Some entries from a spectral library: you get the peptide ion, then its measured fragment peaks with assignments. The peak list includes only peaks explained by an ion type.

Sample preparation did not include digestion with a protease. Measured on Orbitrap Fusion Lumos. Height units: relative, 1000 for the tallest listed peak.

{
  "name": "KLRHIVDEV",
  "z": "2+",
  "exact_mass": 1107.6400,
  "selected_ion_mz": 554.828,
  "ions": [[110.071,16,"imm H"],[118.086,11,"y1+"],[215.102,10,"internal VD"],[217.082,26,"internal DE-CO"],[229.118,58,"y2-H2O+"],[245.076,73,"internal DE"],[247.128,15,"y2+"],[344.144,27,"y3-H2O+"],[362.155,21,"y3+"],[398.287,21,"b3+"],[518.320,12,"b4-NH3+"],[535.346,30,"b4+"],[620.434,110,"a5+"],[631.404,18,"b5-NH3+"],[648.430,133,"b5+"],[711.367,13,"y6+"],[719.504,109,"a6+"],[730.476,18,"b6-NH3+"],[747.498,244,"b6+"],[845.500,68,"b7-NH3+"],[849.456,36,"y7-H2O+"],[862.525,408,"b7+"],[867.467,45,"y7+"],[963.577,95,"a8+"],[980.552,53,"y8+"],[991.566,394,"b8+"],[1108.645,1000,"parent+"]]
}
Confidence in the match: very high

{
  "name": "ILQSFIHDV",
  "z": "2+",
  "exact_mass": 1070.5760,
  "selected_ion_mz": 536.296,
  "ions": [[101.070,128,"imm Q"],[110.071,139,"imm H"],[120.080,81,"imm F"],[199.180,1000,"a2+"],[227.175,314,"b2+"],[242.149,109,"internal LQ"],[251.149,70,"internal IH"],[253.092,148,"internal HD"],[355.233,69,"b3+"],[363.165,86,"internal QSF"],[370.171,919,"y3+"],[476.249,63,"internal LQSF"],[483.254,242,"y4+"],[485.249,130,"internal SFIH"],[630.323,209,"y5+"],[699.344,50,"y6-H2O+"],[717.354,809,"y6+"],[827.402,793,"y7-H2O+"],[828.388,1000,"y7-NH3+"],[845.412,853,"y7+"],[958.496,704,"y8+"]]
}
Confidence in the match: very high

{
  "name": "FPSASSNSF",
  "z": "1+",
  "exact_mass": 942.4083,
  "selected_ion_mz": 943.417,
  "ions": [[120.080,551,"imm F"],[217.133,928,"a2+"],[228.097,153,"internal SAS-H2O"],[238.118,928,"internal PSA-H2O"],[245.127,855,"b2+"],[246.108,169,"internal SAS"],[253.117,263,"y2+"],[256.128,1000,"internal PSA"],[289.112,275,"internal SSN"],[332.159,903,"b3+"],[343.160,722,"internal PSAS"],[349.149,166,"y3-H2O+"],[375.201,449,"a4+"],[376.143,222,"internal SSNS"],[385.186,546,"b4-H2O+"],[403.195,670,"b4+"],[462.234,343,"a5+"],[472.218,369,"b5-H2O+"],[490.227,506,"b5+"],[544.234,205,"internal PSASSN"],[559.250,384,"b6-H2O+"],[595.237,278,"y6-NH3+"],[673.294,175,"b7-H2O+"],[682.262,153,"y7-NH3+"],[691.302,287,"b7+"],[760.321,292,"b8-H2O+"],[761.308,193,"b8-NH3+"],[778.339,223,"b8+"],[779.313,241,"y8-NH3+"],[796.342,621,"y8+"]]
}
Confidence in the match: very high

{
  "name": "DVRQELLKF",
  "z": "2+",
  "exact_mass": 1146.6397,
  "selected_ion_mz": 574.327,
  "ions": [[120.080,51,"imm F"],[166.086,26,"y1+"],[187.107,22,"a2+"],[242.185,54,"internal LK"],[243.134,18,"internal EL"],[277.154,29,"y2-NH3+"],[294.180,176,"y2+"],[371.200,16,"b3+"],[407.263,17,"y3+"],[499.261,12,"b4+"],[513.275,12,"internal VRQE"],[600.306,16,"a5+"],[628.302,190,"b5+"],[713.391,64,"a6+"],[724.358,10,"b6-NH3+"],[741.387,358,"b6+"],[826.475,245,"a7+"],[836.461,10,"b7-H2O+"],[837.444,21,"b7-NH3+"],[854.470,1000,"b7+"],[982.566,71,"b8+"],[1014.608,18,"y8-H2O+"],[1032.615,139,"y8+"],[1147.642,797,"parent+"]]
}
Confidence in the match: very high

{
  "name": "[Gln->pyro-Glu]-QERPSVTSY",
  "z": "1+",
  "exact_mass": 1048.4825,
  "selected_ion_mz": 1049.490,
  "ions": [[112.087,55,"imm R-NH3"],[241.081,103,"b2+"],[266.149,149,"internal PSV-H2O"],[269.112,84,"y2+"],[284.160,135,"internal PSV"],[369.187,269,"a3+"],[370.160,52,"y3+"],[385.207,180,"internal PSVT"],[397.182,1000,"b3+"],[472.239,44,"internal PSVTS"],[477.208,280,"b4-NH3+"],[553.272,55,"a5+"],[564.240,375,"b5-NH3+"],[581.266,89,"b5+"],[652.340,253,"a6+"],[653.313,262,"y6+"],[663.308,52,"b6-NH3+"],[680.334,69,"b6+"],[753.388,105,"a7+"],[764.357,107,"b7-NH3+"],[781.382,105,"b7+"],[792.388,127,"y7-NH3+"],[809.414,299,"y7+"],[840.420,198,"a8+"],[850.405,40,"b8-H2O+"],[868.414,275,"b8+"],[1031.477,746,"parent-H2O+"]]
}
Confidence in the match: very high

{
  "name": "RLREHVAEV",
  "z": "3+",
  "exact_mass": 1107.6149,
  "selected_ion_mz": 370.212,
  "ions": [[102.055,85,"imm E"],[110.071,32,"imm H"],[112.086,19,"imm R-NH3"],[118.086,150,"y1+"],[229.118,60,"y2-H2O+"],[387.720,55,"b6-NH3++"],[487.759,23,"b8-NH3++"],[664.396,287,"a5+"],[675.366,287,"b5-NH3+"],[692.391,544,"b5+"],[763.464,570,"a6+"],[774.431,37,"b6-NH3+"],[791.459,353,"b6+"],[834.501,783,"a7+"],[845.473,98,"b7-NH3+"],[862.496,388,"b7+"],[963.543,1000,"a8+"],[991.539,347,"b8+"]]
}
Confidence in the match: very high